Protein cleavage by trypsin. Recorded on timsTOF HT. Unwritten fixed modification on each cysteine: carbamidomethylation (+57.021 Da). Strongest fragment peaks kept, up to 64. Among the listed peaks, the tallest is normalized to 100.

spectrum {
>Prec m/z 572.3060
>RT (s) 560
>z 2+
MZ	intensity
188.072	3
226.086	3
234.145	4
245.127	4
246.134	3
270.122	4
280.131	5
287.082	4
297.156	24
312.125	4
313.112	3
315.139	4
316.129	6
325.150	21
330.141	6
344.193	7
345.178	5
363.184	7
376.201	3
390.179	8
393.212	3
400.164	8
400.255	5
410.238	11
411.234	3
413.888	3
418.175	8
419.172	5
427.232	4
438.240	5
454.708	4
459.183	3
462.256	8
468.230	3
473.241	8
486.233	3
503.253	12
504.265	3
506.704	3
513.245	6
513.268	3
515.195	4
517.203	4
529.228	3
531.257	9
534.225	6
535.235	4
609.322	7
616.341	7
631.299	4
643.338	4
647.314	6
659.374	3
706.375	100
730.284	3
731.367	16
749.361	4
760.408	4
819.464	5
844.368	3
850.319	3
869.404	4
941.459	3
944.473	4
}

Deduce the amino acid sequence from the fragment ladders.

The precursor's neutral mass is 1142.597 Da, given m/z 572.3060 and charge 2+.

y fragments, read from the C-terminus, starting with one water and one proton (19.018):
y2 234.145: +215.127 = possibly K + S
y3 363.184: +129.039 = E
y4 462.256: +99.072 = V
y5 609.322: +147.066 = F
y6 706.375: +97.053 = P
y7 819.464: +113.089 = L/I
What is left from the last y ion to MH+: 324.14 = a stretch of undetermined residues

b ladder from the N-terminus, baseline proton = 1.007:
b? 226.086: +225.079 = a stretch of undetermined residues
b? 325.150: +99.064 = V
b? 438.240: +113.090 = L/I

Combined: <225.079>VLPFVE<215.127>. These steps give only the mass of each gap. Any L could be I.

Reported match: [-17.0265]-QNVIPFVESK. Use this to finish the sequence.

225.079: [-17.0265]-QN, 225.075 by calculation
215.127: SK, 215.127 by calculation
Its calculated mass is 1142.597 Da, and the precursor gives 1142.597.

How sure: 0.99
Explained peaks:
706.375  y6
297.156  a3
325.150  b3
410.238  y7 2+
473.241  int PFVE
462.256  y4
609.322  y5
363.184  y3
819.464  y7
345.178  y3-H2O
438.240  b4
245.127  int PF
234.145  y2
226.086  b2